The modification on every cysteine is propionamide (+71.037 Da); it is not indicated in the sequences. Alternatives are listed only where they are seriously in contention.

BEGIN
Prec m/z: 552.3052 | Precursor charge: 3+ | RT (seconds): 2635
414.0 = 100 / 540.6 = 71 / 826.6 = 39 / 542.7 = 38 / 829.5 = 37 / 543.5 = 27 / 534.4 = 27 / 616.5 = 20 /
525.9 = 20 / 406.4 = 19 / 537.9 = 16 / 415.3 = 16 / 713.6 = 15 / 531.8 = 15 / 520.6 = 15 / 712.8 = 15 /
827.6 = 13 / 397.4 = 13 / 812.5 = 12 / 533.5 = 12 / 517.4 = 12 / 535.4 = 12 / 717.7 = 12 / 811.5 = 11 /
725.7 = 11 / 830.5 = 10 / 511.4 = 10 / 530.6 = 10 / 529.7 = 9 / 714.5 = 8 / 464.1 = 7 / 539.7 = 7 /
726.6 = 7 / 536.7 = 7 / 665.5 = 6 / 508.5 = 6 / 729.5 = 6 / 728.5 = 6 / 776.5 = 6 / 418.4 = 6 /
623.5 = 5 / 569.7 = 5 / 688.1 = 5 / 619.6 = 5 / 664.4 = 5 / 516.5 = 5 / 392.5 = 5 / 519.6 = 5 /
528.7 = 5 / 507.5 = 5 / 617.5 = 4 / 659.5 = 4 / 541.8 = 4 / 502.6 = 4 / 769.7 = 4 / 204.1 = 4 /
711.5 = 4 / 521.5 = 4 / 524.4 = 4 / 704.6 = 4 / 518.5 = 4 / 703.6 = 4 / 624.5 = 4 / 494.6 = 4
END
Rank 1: QLKDGDATPIVVVDGK - 0.99
Molecular formula: C72H123N19O25; Monoisotopic mass: 1653.8938 Da; Precursor error: +0.0 ppm; Intensity explained: 44%; Backbone bonds with an ion: 7 of 15; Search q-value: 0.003; Source protein: Precursor of the S-layer proteins (slpA, Q183M8); Species: Clostridioides difficile; Termini: one end was not made by the enzyme; Stretches of unproven order: Q1-A7, V13-D14, G15-K16
Explained peaks:
204.1  y2 +GK
418.4  y4 +VD
517.4  y5 +V
616.5  y6 +V
729.5  y7 +I
826.6  y8 +P
414.0  y8^2
728.5  b7
829.5  b8 +T
415.3  b8^2
520.6  b10^2 +PI
524.4  b5-H2O
811.5  b8-H2O
812.5  b8-NH3
406.4  b8-H2O^2
511.4  b10-H2O^2
717.7  b14-H2O^2
518.5  y5 isotope
617.5  y6 isotope
827.6  y8 isotope
830.5  b8 isotope

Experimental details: Organism of origin: Clostridioides difficile 630. Digestion was done with trypsin. Spectra from LTQ Orbitrap Velos, fragmentation method CID. Fragment m/z values are accurate only to about 0.5.